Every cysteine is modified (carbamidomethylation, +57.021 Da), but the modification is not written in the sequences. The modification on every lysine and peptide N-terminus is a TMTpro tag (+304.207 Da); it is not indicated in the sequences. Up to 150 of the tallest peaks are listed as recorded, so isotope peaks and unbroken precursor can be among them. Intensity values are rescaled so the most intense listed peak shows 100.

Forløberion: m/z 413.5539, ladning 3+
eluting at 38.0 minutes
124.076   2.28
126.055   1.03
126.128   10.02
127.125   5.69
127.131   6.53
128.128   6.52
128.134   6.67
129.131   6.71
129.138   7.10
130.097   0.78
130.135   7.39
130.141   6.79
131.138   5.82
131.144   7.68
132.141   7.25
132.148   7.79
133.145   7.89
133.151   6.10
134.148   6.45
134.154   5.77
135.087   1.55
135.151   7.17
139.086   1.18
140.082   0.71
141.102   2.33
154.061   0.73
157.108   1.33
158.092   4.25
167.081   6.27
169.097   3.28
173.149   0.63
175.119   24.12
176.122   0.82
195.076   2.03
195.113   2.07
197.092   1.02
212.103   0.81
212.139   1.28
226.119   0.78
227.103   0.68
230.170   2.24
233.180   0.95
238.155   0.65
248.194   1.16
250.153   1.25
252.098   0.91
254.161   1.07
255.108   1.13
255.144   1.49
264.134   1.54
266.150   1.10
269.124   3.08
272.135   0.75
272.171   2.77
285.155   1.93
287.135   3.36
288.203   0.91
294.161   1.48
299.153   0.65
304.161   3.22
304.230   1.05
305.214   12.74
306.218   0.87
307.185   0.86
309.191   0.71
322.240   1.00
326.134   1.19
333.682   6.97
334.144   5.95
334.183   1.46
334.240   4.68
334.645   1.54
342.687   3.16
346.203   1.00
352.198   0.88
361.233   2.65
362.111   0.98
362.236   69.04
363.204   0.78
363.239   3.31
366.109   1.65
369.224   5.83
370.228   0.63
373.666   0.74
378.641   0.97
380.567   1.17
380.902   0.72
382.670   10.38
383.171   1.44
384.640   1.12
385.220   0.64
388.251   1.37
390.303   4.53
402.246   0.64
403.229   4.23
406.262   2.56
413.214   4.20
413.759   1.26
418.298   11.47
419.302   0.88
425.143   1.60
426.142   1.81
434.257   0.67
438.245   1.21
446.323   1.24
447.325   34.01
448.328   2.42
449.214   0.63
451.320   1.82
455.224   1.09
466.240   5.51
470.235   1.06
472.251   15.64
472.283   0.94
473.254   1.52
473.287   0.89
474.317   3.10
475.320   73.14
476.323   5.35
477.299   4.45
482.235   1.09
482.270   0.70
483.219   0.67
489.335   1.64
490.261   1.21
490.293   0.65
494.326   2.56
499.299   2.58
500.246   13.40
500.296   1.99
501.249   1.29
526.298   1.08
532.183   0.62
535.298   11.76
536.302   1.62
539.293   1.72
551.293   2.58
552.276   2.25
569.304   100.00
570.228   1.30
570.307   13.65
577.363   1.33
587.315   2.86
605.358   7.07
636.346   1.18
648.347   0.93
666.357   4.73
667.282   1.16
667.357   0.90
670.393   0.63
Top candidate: GLPPS[+79.9663]VER 99%
Mods: phosphorylation on S5
Calculated mass: 1237.6392 Da
Protein's organism: Homo sapiens
Precursor neutral mass: 1237.640 Da
Stretches of unproven order: none
Annotation:
mz,ion
126.13,reporter ion
127.13,reporter ion
127.13,reporter ion
128.13,reporter ion
128.13,reporter ion
129.13,reporter ion
129.14,reporter ion
130.14,reporter ion
130.14,reporter ion
131.14,reporter ion
131.14,reporter ion
132.14,reporter ion
132.15,reporter ion
133.15,reporter ion
133.15,reporter ion
134.15,reporter ion
134.15,reporter ion
135.15,reporter ion
157.11,y1-H2O
158.09,y1-NH3
175.12,y1
176.12,y1 13C
195.11,int. PP
285.16,y5-H3PO4^2
287.14,y2-NH3
304.16,y2
305.21,cleaved tag
306.22,cleaved tag 13C
333.68,y6-H3PO4^2
334.14,y5^2
334.18,y6-H3PO4^2 13C
334.24,a1
334.65,y5^2 13C
362.11,int. PPS[+79.9663]
362.24,b1
363.24,b1 13C
373.67,y6-H2O^2
382.67,y6^2
383.17,y6^2 13C
385.22,y3-H2O
403.23,y3
447.33,a2
448.33,a2 13C
472.25,y4-H3PO4
473.25,y4-H3PO4 13C
475.32,b2
476.32,b2 13C
569.30,y5-H3PO4
570.23,y4
570.31,y5-H3PO4 13C
666.36,y6-H3PO4
667.28,y5
667.36,y6-H3PO4 13C

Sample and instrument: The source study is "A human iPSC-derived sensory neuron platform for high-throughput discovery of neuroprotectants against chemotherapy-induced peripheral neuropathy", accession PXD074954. Sample species: Homo sapiens. Experimental condition: run type: fraction series; extract: Fe-NTA phosphopeptide enrichment; fraction: 23. Digestion enzyme: trypsin. The mass spectrometer used was Orbitrap Ascend, with HCD as the fragmentation method.